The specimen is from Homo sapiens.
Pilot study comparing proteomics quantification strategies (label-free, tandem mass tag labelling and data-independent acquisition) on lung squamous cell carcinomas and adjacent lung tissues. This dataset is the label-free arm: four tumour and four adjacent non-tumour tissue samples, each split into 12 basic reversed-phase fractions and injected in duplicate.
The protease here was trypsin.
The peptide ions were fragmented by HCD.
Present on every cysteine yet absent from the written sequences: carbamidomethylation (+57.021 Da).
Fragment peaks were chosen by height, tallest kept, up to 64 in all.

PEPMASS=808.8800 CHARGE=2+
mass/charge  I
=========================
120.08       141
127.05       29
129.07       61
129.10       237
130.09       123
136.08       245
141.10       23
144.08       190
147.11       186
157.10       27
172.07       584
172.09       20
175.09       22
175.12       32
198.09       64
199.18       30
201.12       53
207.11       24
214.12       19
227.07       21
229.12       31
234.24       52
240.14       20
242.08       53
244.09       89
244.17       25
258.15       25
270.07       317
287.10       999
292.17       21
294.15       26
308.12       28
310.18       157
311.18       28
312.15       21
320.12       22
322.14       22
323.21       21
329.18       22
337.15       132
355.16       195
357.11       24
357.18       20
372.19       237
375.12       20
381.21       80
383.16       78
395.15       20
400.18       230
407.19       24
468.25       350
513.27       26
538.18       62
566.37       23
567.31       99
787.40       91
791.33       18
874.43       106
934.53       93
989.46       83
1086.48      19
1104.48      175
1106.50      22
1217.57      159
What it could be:
  [Carbamyl]-QDILDDSGYVSAYK (99%)
Matched intensity: 77%
Bond coverage: 12 of 13
Neutral mass: 1615.745 Da
Order taken from the database: G8-Y9
Peak assignments:
- y1, 147.11
- y2, 310.18
- y3, 381.21
- y4, 468.25
- y5, 567.31
- y7, 787.40
- y8, 874.43
- y9, 989.46
- y10, 1104.48
- y11, 1217.57
- b1, 172.07
- b2, 287.10
- b3, 400.18
- b4, 513.27
- y1-H2O, 129.10
- y1-NH3, 130.09
- y2-H2O, 292.17
- y10-H2O, 1086.48
- b2-NH3, 270.07
- b3-NH3, 383.16
- a1, 144.08
- a3, 372.19
- internal DI-CO, 201.12
- internal DI, 229.12
- internal VSA-H2O, 240.14
- internal VSA, 258.15
- internal SGY, 308.12
- internal SAY, 322.14
- internal DDSG, 375.12
- internal SGYV, 407.19
- Imm-Y, 136.08